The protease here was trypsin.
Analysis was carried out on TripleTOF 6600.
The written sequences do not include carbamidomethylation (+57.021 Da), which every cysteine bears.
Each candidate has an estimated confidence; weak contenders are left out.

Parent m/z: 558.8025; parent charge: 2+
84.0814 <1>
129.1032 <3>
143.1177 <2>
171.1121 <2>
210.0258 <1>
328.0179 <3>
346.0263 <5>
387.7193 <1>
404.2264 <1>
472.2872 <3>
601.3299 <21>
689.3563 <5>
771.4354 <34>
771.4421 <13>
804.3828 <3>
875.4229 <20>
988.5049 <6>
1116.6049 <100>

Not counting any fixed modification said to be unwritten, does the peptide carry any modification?
Modifications to report: none.

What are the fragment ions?
404.2264	y4
689.3563	y7 +GLD
804.3828	y8 +D
875.4229	y9 +A
988.5049	y10 +I
1116.6049	parent
84.0814	K-NH3 immonium

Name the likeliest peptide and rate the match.
KIADGLDAASR, 99%